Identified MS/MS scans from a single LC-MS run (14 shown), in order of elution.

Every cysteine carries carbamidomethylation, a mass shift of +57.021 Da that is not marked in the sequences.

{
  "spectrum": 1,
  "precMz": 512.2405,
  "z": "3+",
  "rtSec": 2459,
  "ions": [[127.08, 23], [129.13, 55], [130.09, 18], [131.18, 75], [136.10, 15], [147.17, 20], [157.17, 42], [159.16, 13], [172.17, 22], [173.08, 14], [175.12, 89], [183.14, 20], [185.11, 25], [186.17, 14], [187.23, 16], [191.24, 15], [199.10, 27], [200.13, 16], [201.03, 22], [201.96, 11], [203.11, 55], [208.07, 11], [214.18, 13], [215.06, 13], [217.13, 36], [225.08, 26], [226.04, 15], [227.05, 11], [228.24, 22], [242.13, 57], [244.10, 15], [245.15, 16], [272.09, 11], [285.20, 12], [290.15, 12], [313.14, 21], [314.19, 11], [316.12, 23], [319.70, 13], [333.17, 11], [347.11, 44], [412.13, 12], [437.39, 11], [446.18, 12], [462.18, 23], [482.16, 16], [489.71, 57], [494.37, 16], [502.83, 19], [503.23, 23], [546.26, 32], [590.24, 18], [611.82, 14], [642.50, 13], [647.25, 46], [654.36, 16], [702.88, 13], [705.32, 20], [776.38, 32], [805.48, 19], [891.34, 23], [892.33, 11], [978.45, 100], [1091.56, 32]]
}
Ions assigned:
y1 175.12
y2 290.15
y3 347.11
y4 462.18
y5 590.24
y6 705.32
y7 776.38
y8 891.34
y8++ 446.18
y9 978.45
y9++ 489.71
y10 1091.56
y10++ 546.26
y11++ 611.82
y12++ 647.25
b2 242.13
b3 313.14
y2-H2O 272.09
b2-NH3 225.08
a2 214.18
a3 285.20
y1-H2O or b3++ 157.17
y8 13C 892.33
Best hit: LQAMISDADKDGDR (99%)
Chemical formula: C61H103N19O25S; Matched intensity: 47%; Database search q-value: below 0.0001

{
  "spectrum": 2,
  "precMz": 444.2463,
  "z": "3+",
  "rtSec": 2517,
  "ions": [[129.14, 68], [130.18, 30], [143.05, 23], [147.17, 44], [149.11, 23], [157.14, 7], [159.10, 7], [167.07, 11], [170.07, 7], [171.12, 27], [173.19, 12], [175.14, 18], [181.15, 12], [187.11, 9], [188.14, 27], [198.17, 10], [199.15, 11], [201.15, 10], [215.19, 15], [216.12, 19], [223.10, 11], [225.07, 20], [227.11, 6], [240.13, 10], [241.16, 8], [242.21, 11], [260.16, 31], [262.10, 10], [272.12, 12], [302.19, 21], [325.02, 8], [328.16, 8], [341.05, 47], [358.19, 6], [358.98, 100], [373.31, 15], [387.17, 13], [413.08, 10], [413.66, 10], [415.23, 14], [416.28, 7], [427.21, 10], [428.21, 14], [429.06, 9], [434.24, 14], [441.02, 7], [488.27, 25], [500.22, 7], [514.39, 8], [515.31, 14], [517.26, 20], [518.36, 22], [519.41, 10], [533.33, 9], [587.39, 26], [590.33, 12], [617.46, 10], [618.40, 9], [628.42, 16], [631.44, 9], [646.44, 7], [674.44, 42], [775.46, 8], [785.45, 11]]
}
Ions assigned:
y1 175.14
y4 517.26
b3 387.17
b6++ 358.19
y1-H2O 157.14
y4-NH3 500.22
b2-H2O 240.13
a3 or y9+++ 358.98
Best hit: EQEQSLVTLKR (90%)
Chemical formula: C56H99N17O20; Matched intensity: 17%; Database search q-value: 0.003

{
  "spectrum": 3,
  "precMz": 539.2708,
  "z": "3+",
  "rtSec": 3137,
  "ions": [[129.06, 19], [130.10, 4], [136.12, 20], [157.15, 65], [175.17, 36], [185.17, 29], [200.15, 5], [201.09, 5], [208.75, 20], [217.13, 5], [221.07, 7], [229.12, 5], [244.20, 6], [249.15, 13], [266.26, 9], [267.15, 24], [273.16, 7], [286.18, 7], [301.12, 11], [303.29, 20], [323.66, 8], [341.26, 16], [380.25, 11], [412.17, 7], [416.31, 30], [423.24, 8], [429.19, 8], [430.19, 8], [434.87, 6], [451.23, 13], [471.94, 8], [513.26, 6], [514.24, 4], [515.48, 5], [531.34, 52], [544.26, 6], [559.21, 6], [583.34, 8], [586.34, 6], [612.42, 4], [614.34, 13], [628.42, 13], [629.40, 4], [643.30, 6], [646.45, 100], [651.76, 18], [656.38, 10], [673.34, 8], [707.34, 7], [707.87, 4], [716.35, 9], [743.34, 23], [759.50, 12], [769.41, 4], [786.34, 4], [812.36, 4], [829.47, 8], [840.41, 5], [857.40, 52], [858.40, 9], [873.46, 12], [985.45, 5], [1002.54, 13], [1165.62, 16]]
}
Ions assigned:
y1 175.17
y2 303.29
y3 416.31
y3++ 208.75
y4 531.34
y4++ 266.26
y5 646.45
y5++ 323.66
y6 759.50
y6++ 380.25
y7 873.46
y8 1002.54
y9 1165.62
y9++ 583.34
y10++ 651.76
y11++ 716.35
b2 185.17
b4 451.23
b5 614.34
b6 743.34
b7 857.40
b7++ 429.19
y4-H2O 513.26
y5-H2O 628.42
y11-H2O++ 707.34
b7-NH3 840.41
a4 423.24
a5 586.34
a2 or y1-H2O 157.15
imm Y 136.12
b7 13C 858.40
Best hit: ALEHYENIDDLKR (99%)
Chemical formula: C70H110N20O24; Matched intensity: 73%; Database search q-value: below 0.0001

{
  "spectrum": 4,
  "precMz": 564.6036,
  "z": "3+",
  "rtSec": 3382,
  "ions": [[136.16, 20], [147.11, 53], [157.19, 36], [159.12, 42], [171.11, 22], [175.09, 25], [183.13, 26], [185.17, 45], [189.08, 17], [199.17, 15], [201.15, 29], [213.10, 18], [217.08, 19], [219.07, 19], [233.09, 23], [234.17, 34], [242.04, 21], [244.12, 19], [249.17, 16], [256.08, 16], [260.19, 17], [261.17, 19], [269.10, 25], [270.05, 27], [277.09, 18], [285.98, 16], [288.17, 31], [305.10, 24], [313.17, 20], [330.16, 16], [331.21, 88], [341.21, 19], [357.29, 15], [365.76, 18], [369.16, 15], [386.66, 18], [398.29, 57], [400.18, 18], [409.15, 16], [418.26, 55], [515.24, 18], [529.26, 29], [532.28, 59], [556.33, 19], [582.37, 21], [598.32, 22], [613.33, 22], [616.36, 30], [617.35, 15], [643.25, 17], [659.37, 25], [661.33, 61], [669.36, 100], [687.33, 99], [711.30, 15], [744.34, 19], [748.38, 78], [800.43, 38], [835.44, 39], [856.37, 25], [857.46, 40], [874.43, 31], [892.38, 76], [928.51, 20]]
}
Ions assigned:
y1 147.11
y2 234.17
y3 331.21
y4 418.26
y5 532.28
y6 661.33
y7 748.38
y8 835.44
y9 892.38
y12++ 582.37
b2 261.17
b3 398.29
b4 529.26
b5 616.36
b6 687.33
b7 800.43
b8 857.46
y3-H2O 313.17
y5-NH3 515.24
b5-H2O 598.32
b6-H2O 669.36
a2 233.09
a6 659.37
b5 13C 617.35
Best hit: FIHMSALGSSENSPSK (99%)
Chemical formula: C72H114N20O25S; Matched intensity: 56%; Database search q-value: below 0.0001

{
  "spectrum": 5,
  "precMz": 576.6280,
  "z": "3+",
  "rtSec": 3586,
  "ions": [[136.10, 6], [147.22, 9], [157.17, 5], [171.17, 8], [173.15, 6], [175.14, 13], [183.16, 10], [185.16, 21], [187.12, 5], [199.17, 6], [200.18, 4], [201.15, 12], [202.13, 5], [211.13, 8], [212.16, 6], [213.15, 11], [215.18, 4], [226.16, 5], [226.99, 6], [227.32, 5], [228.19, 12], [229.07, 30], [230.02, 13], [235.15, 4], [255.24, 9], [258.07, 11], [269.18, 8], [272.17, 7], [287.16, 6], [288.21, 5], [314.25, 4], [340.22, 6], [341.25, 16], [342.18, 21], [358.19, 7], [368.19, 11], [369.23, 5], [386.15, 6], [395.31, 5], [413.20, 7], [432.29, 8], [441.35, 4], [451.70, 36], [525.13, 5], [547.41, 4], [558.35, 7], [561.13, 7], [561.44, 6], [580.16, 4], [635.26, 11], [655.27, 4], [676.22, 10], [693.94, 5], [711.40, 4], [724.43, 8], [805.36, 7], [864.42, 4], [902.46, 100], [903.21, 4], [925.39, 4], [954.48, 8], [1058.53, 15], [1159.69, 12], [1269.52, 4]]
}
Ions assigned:
y1 175.14
y3 432.29
y4 561.44
y5 676.22
y6 805.36
y7 902.46
y7++ 451.70
y9 1058.53
y10 1159.69
y12++ 693.94
b2 229.07
b3 342.18
b4 441.35
y1-H2O 157.17
y2-NH3 287.16
y11-H2O++ 635.26
b2-H2O 211.13
a2 201.15
a3 314.25
Best hit: LDLVQTGVPEDEKER (99%)
Chemical formula: C73H122N20O28; Matched intensity: 50%; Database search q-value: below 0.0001

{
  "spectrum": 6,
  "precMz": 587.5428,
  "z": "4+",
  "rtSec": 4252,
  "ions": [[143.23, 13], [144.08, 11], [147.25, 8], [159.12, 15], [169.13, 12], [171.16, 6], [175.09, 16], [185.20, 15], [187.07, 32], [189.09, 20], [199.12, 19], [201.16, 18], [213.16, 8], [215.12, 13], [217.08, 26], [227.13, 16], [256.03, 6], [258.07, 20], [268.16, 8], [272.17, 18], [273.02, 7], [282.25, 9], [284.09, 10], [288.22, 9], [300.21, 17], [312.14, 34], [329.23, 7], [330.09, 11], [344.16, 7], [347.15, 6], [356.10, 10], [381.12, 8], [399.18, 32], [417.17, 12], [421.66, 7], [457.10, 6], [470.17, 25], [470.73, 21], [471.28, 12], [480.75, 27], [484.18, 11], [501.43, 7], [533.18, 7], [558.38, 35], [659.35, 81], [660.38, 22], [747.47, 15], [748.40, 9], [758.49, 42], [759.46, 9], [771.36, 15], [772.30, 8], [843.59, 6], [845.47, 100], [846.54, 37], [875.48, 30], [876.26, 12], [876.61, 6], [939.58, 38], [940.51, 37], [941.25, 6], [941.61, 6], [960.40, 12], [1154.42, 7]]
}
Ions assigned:
y1 175.09
y3 347.15
y4 484.18
y7 771.36
y8++ 421.66
b2 143.23
b3 258.07
b5 470.17
y2-H2O 272.17
y3-NH3 330.09
y9 or y18++ 939.58
y7 13C 772.30
Best hit: AADVLEHSLSSQGLPASSIHGDR (90%)
Chemical formula: C98H159N31O36; Matched intensity: 17%; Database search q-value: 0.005

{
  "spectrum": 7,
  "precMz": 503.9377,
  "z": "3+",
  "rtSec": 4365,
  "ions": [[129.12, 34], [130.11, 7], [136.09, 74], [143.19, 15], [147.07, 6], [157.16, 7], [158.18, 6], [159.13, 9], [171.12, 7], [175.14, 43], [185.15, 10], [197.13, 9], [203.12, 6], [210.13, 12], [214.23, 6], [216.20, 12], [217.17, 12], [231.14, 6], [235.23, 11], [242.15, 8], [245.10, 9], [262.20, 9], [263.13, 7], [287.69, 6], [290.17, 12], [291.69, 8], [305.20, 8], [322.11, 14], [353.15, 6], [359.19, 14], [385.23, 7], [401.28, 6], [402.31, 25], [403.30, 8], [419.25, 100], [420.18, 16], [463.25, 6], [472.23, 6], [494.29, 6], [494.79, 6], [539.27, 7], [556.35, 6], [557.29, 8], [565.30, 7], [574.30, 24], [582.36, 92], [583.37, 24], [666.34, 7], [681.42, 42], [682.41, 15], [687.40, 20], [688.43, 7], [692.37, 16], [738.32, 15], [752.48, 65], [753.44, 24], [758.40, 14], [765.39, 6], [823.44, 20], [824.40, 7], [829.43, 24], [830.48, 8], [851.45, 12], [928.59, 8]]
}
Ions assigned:
y1 175.14
y2 322.11
y3 419.25
y3++ 210.13
y4 582.36
y4++ 291.69
y5 681.42
y6 752.48
y7 823.44
b2 216.20
b3++ 159.13
b5 574.30
b5++ 287.69
b6 687.40
b7 758.40
b8 829.43
b9 928.59
y1-H2O 157.16
y2-NH3 305.20
y3-H2O 401.28
y3-NH3 402.31
y4-NH3 565.30
b5-H2O 556.35
b5-NH3 557.29
imm Y 136.09
y3-NH3 13C 403.30
y3 13C 420.18
y4 13C 583.37
y5 13C 682.41
b6 13C 688.43
y6 13C 753.44
y7 13C 824.40
b8 13C 830.48
Best hit: SKTEQLAAVYPFR (98%)
Chemical formula: C69H108N18O20; Matched intensity: 72%; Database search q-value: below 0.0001

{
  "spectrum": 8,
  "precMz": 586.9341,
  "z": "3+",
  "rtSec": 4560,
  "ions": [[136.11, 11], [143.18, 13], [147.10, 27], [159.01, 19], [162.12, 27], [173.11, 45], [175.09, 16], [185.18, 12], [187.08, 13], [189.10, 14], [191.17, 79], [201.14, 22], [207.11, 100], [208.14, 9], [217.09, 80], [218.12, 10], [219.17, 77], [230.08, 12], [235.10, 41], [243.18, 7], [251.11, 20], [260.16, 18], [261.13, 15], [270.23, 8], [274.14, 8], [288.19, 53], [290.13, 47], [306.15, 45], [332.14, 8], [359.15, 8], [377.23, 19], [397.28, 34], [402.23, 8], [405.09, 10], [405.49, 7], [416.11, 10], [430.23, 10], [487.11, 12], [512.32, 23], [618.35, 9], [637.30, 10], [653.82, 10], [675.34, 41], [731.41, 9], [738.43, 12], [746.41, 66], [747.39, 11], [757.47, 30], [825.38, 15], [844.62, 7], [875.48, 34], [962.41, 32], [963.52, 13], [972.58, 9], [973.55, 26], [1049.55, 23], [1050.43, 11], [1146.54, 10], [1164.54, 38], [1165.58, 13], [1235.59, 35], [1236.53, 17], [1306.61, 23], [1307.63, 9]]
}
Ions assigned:
y1 147.10
y2 260.16
y3 397.28
y4 512.32
y5 675.34
y6 746.41
y7 875.48
y8 962.41
y9 1049.55
y10 1164.54
y11 1235.59
y11++ 618.35
y12 1306.61
y12++ 653.82
b2 235.10
b3 306.15
y2-NH3 243.18
y10-H2O 1146.54
b2-H2O 217.09
b3-H2O 288.19
a2 207.11
imm Y 136.11
y6 13C 747.39
y8 13C 963.52
y9 13C 1050.43
y10 13C 1165.58
y11 13C 1236.53
y12 13C 1307.63
Best hit: FSAFAADSSEAYDHIK (99%)
Chemical formula: C79H111N19O27; Matched intensity: 55%; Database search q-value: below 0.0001

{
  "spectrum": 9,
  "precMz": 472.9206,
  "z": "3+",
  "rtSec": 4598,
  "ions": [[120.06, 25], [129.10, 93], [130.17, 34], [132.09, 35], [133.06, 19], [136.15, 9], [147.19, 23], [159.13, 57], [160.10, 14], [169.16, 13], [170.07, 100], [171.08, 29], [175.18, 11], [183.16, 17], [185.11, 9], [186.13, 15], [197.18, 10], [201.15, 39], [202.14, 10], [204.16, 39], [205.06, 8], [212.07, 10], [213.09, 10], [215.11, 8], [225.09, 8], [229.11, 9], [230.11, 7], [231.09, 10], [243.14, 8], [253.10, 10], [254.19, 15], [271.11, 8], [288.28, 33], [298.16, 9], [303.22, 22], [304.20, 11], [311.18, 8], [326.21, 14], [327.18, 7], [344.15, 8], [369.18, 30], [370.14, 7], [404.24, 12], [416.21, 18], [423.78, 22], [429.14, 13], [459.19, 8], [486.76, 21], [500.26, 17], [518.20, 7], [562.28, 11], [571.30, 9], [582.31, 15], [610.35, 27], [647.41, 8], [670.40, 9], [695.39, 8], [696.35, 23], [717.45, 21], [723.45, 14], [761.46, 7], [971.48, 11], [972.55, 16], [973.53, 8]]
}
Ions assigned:
y1 147.19
y2 204.16
y3 303.22
y4 416.21
y7 761.46
y9 971.48
y9++ 486.76
y1-H2O 129.10
y2-H2O 186.13
imm W 159.13
Best hit: WMKPLDTELVGK (99%)
Chemical formula: C65H105N15O18S; Matched intensity: 26%; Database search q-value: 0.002

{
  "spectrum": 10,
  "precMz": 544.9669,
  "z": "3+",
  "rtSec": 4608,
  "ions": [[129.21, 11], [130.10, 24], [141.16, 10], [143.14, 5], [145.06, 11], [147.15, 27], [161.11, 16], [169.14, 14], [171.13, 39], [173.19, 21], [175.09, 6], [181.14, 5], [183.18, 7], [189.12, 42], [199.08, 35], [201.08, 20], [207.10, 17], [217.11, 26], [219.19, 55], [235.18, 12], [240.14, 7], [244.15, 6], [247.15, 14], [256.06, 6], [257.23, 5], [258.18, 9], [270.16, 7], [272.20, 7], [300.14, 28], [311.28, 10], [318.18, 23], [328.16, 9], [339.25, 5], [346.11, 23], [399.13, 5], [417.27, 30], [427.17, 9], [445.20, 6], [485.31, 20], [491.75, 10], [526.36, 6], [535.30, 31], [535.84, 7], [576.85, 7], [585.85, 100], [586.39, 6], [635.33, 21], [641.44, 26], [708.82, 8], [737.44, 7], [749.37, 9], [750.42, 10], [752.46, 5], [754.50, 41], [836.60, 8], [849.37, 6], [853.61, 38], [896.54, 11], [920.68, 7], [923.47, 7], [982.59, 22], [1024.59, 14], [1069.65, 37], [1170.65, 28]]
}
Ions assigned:
y1 147.15
y4 485.31
y5 641.44
y6 754.50
y7 853.61
y7++ 427.17
y8 982.59
y8++ 491.75
y9 1069.65
y9++ 535.30
y10 1170.65
y10++ 585.85
y11++ 635.33
y12++ 708.82
y13++ 752.46
b2 217.11
y1-NH3 130.10
y2-NH3 258.18
y6-NH3 737.44
y9-H2O++ 526.36
y10-H2O++ 576.85
b2-H2O 199.08
b3-H2O 346.11
b4-H2O 445.20
a2 189.12
y1-H2O or y2-H2O++ 129.21
Best hit: ESFVTSEVIRPLQK (99%)
Chemical formula: C73H121N19O23; Matched intensity: 56%; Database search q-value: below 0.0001

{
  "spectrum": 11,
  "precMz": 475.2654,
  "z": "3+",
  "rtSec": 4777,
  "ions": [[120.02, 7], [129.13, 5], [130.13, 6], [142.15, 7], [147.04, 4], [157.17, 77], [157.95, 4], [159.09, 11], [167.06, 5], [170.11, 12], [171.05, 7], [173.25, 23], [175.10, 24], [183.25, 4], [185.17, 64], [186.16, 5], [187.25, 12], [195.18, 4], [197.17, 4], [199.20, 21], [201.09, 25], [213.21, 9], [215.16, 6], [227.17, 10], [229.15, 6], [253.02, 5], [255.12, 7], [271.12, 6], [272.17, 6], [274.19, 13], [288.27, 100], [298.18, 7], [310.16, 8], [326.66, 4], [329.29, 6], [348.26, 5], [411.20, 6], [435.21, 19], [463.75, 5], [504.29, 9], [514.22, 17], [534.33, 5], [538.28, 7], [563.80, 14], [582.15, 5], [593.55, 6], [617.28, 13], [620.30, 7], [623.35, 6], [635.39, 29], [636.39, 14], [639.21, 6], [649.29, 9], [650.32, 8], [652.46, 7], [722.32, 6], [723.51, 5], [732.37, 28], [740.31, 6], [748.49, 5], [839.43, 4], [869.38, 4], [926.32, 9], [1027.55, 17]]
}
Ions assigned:
y1 175.10
y2 288.27
y4 504.29
y5 617.28
y6 732.37
y7 869.38
y7++ 435.21
y8 926.32
y8++ 463.75
y9 1027.55
y9++ 514.22
y10++ 563.80
y11++ 620.30
b2 185.17
b3 298.18
b4++ 199.20
a2 157.17
Best hit: ALLVTGHDLTDLR (99%)
Chemical formula: C62H106N18O20; Matched intensity: 54%; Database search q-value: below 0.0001

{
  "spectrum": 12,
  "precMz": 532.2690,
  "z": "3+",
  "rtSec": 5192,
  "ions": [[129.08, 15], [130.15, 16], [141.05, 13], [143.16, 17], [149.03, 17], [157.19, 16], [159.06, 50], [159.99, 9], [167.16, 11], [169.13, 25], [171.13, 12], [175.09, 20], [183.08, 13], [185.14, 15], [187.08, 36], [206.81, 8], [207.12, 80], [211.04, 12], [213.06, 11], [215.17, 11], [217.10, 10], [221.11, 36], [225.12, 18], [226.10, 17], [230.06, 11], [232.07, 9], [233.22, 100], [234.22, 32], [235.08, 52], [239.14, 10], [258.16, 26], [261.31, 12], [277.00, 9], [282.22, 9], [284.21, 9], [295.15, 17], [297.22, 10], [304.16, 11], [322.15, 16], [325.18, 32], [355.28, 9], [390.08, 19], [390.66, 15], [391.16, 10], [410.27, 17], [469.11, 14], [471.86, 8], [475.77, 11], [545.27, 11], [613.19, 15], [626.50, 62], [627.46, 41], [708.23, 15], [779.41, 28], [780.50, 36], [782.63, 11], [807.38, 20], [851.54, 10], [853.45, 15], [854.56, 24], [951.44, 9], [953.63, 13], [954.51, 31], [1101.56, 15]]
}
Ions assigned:
y1 175.09
y4 545.27
y6 779.41
y6++ 390.08
y8 953.63
b2 261.31
y1-H2O 157.19
a2 233.22
Best hit: FISFFSSPHEQLR (90%)
Chemical formula: C75H107N19O20; Matched intensity: 17%; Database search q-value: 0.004

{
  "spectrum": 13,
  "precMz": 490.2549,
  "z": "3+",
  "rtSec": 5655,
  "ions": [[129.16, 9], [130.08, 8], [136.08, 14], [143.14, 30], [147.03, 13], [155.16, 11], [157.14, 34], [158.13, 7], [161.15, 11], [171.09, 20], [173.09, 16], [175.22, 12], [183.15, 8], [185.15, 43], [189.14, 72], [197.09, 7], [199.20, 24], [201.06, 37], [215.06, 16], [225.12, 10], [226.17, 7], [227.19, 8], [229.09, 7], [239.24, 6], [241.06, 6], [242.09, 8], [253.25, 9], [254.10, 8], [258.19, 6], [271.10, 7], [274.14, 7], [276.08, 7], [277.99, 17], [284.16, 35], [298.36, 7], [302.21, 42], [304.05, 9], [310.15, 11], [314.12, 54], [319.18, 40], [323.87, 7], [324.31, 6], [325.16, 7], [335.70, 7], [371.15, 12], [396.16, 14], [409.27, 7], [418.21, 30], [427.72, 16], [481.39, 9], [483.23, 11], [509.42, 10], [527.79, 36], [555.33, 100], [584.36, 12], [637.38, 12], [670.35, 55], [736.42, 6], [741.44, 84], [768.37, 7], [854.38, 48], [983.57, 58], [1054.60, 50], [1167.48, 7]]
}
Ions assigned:
y1 175.22
y3 319.18
y4 418.21
y5 555.33
y6 670.35
y6++ 335.70
y7 741.44
y7++ 371.15
y8 854.38
y9 983.57
y10 1054.60
y10++ 527.79
y11++ 584.36
b2 189.14
b3 302.21
y1-H2O 157.14
b2-H2O 171.09
b3-H2O 284.16
a2 161.15
a3 274.14
y8++ or y12+++ 427.72
Best hit: MGILAELADHVGSR (99%)
Chemical formula: C62H105N19O20S; Matched intensity: 59%; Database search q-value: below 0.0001

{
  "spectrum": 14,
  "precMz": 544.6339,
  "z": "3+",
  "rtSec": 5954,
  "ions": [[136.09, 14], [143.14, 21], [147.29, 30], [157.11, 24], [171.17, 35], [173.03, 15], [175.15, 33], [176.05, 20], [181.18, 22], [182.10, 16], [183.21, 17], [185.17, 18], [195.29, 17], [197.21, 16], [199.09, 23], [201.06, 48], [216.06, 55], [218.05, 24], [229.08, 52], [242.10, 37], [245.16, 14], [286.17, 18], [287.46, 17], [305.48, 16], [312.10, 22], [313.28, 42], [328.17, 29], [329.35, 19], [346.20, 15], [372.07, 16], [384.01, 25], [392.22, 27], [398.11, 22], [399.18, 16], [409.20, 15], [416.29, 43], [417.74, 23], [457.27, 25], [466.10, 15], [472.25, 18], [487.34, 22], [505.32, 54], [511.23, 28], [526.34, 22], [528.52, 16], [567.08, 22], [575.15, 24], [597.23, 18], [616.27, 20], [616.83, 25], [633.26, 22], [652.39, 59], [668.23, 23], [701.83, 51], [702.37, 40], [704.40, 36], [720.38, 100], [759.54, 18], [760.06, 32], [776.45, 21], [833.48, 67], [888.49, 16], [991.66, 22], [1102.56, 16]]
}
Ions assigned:
y2 218.05
y4 392.22
y5 505.32
y6 633.26
y7 720.38
y8 833.48
y8++ 417.74
y10 991.66
y13++ 652.39
b2 216.06
b4 457.27
b4++ 229.08
y7-H2O 702.37
b2-NH3 199.09
b5-NH3 511.23
y5-H2O or y10-H2O++ 487.34
Best hit: SQLQALSALSQLSSAK (99%)
Chemical formula: C69H122N20O25; Matched intensity: 37%; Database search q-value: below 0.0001

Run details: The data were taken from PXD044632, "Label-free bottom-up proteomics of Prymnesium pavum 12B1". Organism: Prymnesium parvum. Recorded for this sample: strain: 12B1; material: lyophilized cell pellet; extract: tryptic peptides (urea/SDS lysate). The protease used was trypsin. For these measurements the instrument was Orbitrap Fusion and fragmentation was done by HCD. Expect fragment mass errors of up to 0.5 m/z.